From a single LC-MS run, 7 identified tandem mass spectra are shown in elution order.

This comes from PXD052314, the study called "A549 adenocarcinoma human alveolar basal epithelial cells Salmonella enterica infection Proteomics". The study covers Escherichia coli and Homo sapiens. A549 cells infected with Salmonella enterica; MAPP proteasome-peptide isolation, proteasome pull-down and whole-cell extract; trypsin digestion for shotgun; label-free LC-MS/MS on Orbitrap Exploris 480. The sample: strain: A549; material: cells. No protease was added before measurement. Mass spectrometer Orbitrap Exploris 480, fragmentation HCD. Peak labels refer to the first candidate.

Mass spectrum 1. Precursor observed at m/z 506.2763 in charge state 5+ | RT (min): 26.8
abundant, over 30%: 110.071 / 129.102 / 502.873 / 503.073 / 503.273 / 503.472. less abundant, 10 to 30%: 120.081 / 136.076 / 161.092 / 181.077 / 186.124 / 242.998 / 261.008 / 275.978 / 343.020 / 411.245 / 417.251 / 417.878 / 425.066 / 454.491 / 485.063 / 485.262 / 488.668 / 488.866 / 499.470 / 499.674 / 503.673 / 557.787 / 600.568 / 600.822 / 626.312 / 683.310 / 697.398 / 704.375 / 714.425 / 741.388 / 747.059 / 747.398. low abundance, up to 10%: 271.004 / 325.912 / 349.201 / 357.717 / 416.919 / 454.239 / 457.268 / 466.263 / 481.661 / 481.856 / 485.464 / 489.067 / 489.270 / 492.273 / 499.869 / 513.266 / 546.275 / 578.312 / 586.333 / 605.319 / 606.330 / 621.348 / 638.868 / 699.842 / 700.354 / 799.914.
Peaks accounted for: precursor-17(5+) 13C (503.07); precursor-17(5+) 13C2 (503.27); precursor-17(5+) (502.87); precursor-17(5+) 13C3 (503.47); Imm-H (110.07); y11(2+) (626.31); y13-18(2+) (747.40); y2 (161.09); Imm-Y (136.08); Imm-F (120.08); y10(2+) (557.79); b19(3+) (747.06); b6 (714.43); b6-17 (697.40); b17(3+) (704.38); y5 (417.25); y11(3+) (417.88); y16(3+) (605.32); b6(2+) (357.72); b6-17(2+) (349.20); y12(2+) (699.84); b11(2+) (638.87); y14(2+) (799.91)
Ranked matches:
1. KSRKVDSKSLFHYRQYSAGKAA: 90%
PTMs: none; Protein: Carbamoyl-phosphate synthase [ammonia], mitochondrial (CPS1, P31327); Species: Homo sapiens

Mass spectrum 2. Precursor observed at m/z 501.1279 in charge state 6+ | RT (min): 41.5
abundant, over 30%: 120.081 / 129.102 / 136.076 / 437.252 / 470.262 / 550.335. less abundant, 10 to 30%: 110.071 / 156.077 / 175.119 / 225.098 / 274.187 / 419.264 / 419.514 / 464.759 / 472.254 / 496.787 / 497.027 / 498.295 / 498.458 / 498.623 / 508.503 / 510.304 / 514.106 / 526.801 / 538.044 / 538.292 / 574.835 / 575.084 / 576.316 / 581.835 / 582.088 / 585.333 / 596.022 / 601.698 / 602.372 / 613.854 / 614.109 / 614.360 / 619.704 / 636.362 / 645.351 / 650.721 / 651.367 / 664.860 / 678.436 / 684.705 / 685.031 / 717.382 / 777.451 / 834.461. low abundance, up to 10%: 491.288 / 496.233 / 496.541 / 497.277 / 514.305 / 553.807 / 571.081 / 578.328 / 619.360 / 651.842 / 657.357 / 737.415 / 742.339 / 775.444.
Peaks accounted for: b8(2+) (470.26); y3 (437.25); Imm-F (120.08); y4 (550.34); Imm-Y (136.08); y14(3+) (601.70); b11(2+) (664.86); b9(2+) (526.80); precursor-17(6+) 13C (498.46); y2 (274.19); y15(3+) (650.72); precursor-17(6+) (498.30); y1 (175.12); y5 (678.44); precursor-17(6+) 13C2 (498.62); y8(2+) (510.30); b14(3+) (576.32); b19(3+) (775.44)
Ranked matches:
1. VPRRAPFDLFENRKKKNNIKLYVR: 90%
PTMs: none; Protein: Heat shock protein HSP 90-alpha (HSP90AA1, P07900); Species: Homo sapiens

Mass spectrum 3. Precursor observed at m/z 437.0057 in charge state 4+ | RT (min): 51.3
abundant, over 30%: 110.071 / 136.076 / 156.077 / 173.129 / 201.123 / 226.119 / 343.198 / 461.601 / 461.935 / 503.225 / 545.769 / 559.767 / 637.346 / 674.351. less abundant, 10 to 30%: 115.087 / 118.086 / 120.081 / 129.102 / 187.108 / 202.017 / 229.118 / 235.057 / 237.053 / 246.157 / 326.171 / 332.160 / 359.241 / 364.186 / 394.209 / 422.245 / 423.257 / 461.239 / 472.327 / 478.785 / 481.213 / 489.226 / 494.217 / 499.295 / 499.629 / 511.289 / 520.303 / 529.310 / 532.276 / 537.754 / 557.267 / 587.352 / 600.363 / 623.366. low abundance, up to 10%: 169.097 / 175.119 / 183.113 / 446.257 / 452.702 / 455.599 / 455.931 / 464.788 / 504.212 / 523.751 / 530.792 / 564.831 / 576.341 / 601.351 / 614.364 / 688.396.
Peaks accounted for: b12(2+) (637.35); y3 (359.24); b8(2+) (422.25); y2 (246.16); b10-18(2+) (520.30); b9(2+) (478.79); y4 (472.33); b10(2+) (529.31); y5 (587.35); y1 (175.12); y6 (688.40)
Ranked matches:
1. RSGSSRVLITTDLLAR: 90%
PTMs: none
Apparently also in the isolation window: SIYPAPQV (2+), giving y1 (118.09); b2 (201.12); y3 (343.20); b3 (364.19); b4 (461.24); y5 (511.29); b5 (532.28); y6 (674.35)

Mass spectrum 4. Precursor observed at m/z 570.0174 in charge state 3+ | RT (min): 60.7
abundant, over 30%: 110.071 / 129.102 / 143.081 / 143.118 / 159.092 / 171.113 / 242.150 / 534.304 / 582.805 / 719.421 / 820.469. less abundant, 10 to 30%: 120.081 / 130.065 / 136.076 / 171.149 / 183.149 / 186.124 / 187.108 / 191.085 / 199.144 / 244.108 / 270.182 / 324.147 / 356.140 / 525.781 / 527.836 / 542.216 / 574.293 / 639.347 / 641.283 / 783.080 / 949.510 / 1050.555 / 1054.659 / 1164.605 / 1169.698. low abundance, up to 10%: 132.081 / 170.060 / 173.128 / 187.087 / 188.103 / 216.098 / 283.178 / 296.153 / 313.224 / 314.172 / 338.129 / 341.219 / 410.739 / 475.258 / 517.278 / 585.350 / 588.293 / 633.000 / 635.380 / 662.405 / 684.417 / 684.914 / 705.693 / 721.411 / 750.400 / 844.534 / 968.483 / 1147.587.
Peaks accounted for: a2 (143.12); b2 (171.11); b3 (242.15); y10(2+) (527.84); y10 (1054.66); y2-18 (199.14); y11 (1169.70); y11(2+) (585.35); y3(2+) (173.13); y8 (844.53); b4 (341.22); y13(2+) 13C (684.91); y13(2+) (684.42); a4 (313.22)
Ranked matches:
1. AVAVVVDPIQSVKGKVV: 90%
PTMs: none; Protein: 26S proteasome non-ATPase regulatory subunit 14 (PSMD14, O00487); Species: Homo sapiens

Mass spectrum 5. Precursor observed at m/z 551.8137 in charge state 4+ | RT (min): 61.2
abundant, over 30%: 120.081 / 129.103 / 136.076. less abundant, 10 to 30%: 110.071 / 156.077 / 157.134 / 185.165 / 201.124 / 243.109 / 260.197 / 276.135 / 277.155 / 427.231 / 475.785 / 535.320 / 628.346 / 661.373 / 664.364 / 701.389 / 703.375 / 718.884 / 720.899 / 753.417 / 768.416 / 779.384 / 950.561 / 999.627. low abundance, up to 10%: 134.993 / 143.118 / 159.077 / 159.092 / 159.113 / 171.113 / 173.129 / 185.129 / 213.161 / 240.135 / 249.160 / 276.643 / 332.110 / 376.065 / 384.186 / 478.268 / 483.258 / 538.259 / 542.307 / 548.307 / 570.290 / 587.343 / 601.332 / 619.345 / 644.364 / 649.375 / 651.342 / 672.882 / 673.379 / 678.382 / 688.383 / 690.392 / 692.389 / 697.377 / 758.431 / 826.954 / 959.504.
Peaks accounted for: Imm-Y (136.08); y14(2+) (701.39); y10-17(2+) (535.32); y13-17(2+) (664.36); y2 (260.20); y9 (999.63); b6 (619.35); y14-18(2+) (692.39); b5 (548.31); b7 (690.39); y13(2+) 13C (673.38); y13(2+) (672.88); b6-18 (601.33); b2 (159.08); y12(2+) (644.36); y11(2+) (587.34)
Ranked matches:
1. ASYLLAALGGNSSPSAKDIKKI: 90%
PTMs: none; Protein: Large ribosomal subunit protein P2 (RPLP2, P05387); Species: Homo sapiens

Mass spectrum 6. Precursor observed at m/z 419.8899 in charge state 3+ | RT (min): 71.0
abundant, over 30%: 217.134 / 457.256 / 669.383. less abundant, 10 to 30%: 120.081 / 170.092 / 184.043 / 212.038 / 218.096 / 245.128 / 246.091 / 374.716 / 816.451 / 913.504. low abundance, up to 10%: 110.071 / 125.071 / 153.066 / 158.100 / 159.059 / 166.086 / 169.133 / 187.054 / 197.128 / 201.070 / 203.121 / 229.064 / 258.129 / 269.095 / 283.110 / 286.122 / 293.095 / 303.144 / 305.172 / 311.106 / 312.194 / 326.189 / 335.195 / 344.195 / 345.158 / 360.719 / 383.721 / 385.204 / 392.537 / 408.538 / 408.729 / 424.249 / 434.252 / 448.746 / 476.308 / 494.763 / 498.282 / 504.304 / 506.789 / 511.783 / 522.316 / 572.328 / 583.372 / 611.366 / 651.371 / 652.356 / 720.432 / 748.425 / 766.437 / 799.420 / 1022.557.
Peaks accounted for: y5 (669.38); y7(2+) (457.26); int PF-28 (217.13); y6 (816.45); a2 (218.10); int PF (245.13); y7 (913.50); Imm-F (120.08); b2 (246.09); b2-17 (229.06); int PFPRLH (748.43); y1 (166.09); y6(2+) (408.73); int PRLH (504.30); y5(2+) (335.20); y7(3+) (305.17); y8(2+) (506.79); y5-17 (652.36); Imm-H (110.07); y2 (303.14); int VP-28 (169.13); int VP (197.13); b3 (345.16); y7-17(2+) (448.75); int PFPRL (611.37); y4 (572.33); y8-17(2+) (498.28); int VPF (344.20); y6-17 (799.42)
Ranked matches:
1. NMVPFPRLHF: 99%
PTMs: none

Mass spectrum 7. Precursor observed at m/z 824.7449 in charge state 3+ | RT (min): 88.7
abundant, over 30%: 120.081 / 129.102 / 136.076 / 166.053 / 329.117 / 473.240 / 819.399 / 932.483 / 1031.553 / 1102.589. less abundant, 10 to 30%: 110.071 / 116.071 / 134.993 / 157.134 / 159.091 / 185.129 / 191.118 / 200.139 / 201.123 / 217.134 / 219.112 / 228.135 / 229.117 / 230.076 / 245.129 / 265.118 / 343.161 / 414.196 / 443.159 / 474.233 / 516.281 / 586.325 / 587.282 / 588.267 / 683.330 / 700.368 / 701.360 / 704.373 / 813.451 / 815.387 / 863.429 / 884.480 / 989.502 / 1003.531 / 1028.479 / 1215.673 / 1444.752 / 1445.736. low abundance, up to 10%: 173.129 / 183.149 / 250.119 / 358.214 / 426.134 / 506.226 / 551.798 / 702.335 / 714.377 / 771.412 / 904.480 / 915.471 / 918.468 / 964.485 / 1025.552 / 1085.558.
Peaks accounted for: y1 (166.05); b9 (932.48); y2 (329.12); b11 (1102.59); Imm-Y (136.08); Imm-F (120.08); b10 (1031.55); int DPFI (473.24); b8 (819.40); int IN (228.14); a2 (191.12); int IND (343.16); y8 (1028.48); int PF (245.13); int PFIDLN (700.37); int IN-28 (200.14); b7 (704.37); int AI-28 (157.13); int PF-28 (217.13); int DI-28 (201.12); int PFIDL (586.33); b12 (1215.67); y3 (443.16); b14 (1444.75); b10(2+) (516.28); int AI (185.13); y17-18(2+) (989.50); y2-64 (265.12); int ND (230.08); b2 (219.11); int DI (229.12); int AIND (414.20); int DLNY (506.23); int PFI (358.21); y3-17 (426.13); b11-17 (1085.56); b11(2+) (551.80)
Ranked matches:
1. AFNSGKVDIVAINDPFIDLNYM(ox): 99%
PTMs: oxidation on M22; Protein: Glyceraldehyde-3-phosphate dehydrogenase (GAPDH, P04406); Species: Homo sapiens